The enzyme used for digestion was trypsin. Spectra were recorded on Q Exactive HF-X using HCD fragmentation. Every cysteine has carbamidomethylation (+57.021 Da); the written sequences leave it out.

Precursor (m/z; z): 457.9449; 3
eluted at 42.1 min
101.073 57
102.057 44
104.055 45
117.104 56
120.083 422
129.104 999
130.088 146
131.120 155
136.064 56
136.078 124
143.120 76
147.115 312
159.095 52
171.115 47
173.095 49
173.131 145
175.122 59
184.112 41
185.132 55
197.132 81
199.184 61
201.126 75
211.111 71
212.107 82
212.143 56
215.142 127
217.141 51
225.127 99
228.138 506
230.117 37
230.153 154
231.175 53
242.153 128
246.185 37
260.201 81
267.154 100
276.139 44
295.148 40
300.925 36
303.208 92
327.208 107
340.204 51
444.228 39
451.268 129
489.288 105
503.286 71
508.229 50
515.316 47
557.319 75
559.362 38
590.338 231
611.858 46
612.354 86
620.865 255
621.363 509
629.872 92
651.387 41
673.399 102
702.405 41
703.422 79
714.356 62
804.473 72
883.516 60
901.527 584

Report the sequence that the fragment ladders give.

The precursor ion at m/z 457.9449 carries charge 3+, so its neutral mass is 1370.813 Da.

Reading from the C-terminal end, the y series starts at water plus a proton (19.018):
y1 147.115: +128.097 = K
y2 246.185: +99.070 = V
y3 303.208: +57.023 = G
y4 489.288: +186.080 = W
y5 590.338: +101.050 = T
y6 703.422: +113.084 = L/I
y7 804.473: +101.051 = T
y8 901.527: +97.054 = P
The last y ion falls 470.29 short of MH+, which corresponds to residues left unassigned

Combined: [gap 470.29]PTLTWGVK. These steps give only the mass of each gap. L = Leu or Ile.

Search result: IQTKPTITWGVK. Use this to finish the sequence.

- IQTK: calculated 470.285, observed 470.29
The whole peptide comes to 1370.792 Da, against 1370.813 measured.

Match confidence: almost certain
Assigned peaks:
Imm-Q	101.07
y1-H2O	129.10
y1-NH3	130.09
y1	147.12
Imm-W	159.10
b2-NH3	225.13
b2	242.15
y2	246.19
y3	303.21
TKP internal	327.21
TWGV internal	444.23
y8 2+	451.27
y4	489.29
y9 2+	515.32
y10-NH3 2+	557.32
y5	590.34
y11-H2O 2+	620.87
y11-NH3 2+	621.36
y11 2+	629.87
b6-H2O	651.39
y6	703.42
y7	804.47
y8-H2O	883.52
y8	901.53